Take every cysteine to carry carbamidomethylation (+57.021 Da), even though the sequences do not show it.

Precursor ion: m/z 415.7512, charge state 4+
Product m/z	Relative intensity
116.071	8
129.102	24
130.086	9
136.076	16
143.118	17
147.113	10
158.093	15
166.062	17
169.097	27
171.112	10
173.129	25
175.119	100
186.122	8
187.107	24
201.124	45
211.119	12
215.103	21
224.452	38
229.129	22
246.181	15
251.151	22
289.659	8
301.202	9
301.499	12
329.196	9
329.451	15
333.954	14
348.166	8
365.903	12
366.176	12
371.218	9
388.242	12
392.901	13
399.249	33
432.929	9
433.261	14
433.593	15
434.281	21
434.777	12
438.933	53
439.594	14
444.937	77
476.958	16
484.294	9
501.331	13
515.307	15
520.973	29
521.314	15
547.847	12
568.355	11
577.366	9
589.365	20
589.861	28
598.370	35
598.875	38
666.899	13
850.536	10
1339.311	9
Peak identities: y1 +R 175.119; y3 +GR 388.242; y3 3+ 130.086; y4 +I 501.331; y8 2+ 434.281; y10 2+ +AR 547.847; y11 2+ +T 598.370; y11 3+ 399.249; y12 2+ +H 666.899; y12 3+ 444.937; y12 4+ 333.954; y14 3+ +DI 520.973; b2 +VD 215.103; y1-NH3 158.093; y3-NH3 371.218; y4-NH3 484.294; y8-NH3 850.536; y11-H2O 2+ 589.365; y11-NH3 2+ 589.861; a2 187.107; internal GI-CO 143.118; internal GI 171.112; internal IH 251.151; internal TAR 329.196; internal DIH 366.176; y11 2+ iso1 598.875
Interpretation: VDIHTARPGIVIGRR (99%)
Mods: none
Mass error: +3.9 ppm
Share of listed intensity explained: 53%
Bonds covered: 9 of 14
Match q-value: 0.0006
Taxon: Streptomyces peucetius

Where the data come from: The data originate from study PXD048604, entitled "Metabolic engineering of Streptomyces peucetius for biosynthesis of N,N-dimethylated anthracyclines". Sample origin: Streptomyces peucetius subsp. caesius. Proteins were subjected to digestion with trypsin. Instrument and fragmentation method: Q Exactive HF, HCD.